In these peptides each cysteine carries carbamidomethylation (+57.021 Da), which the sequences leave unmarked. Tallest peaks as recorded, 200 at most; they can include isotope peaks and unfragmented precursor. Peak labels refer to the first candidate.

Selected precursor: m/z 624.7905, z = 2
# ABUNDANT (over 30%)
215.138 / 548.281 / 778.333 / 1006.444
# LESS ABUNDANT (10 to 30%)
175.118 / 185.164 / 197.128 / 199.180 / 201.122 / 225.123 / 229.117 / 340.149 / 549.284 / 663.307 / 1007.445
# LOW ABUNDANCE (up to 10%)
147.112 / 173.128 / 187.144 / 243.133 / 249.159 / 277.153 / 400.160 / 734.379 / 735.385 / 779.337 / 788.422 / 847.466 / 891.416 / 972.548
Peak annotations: 175.12 -> y1+ +R, 548.28 -> y4+ +PFE, 663.31 -> y5+ +D, 778.33 -> y6+ +D, 891.42 -> y7+ +L, 1006.44 -> y8+ +D, 243.13 -> b2+ +EI, 225.12 -> b2-H2O+, 340.15 -> b3-H2O+, 215.14 -> a2+, 201.12 -> int. ID-CO, 229.12 -> int. ID, 549.28 -> y4+ M+1, 779.34 -> y6+ M+1, 1007.45 -> y8+ M+1
Match: EIDLDDPFER (confidence 0.99)
Mods: none
Formula: C54H81N13O21
Error: -0.4 ppm
Intensity explained: 80%
Bonds covered: 6 of 9
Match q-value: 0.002
Stretches of unproven order: E1-I2, P7-E9

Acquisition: The protease here was trypsin. Run on Q Exactive HF.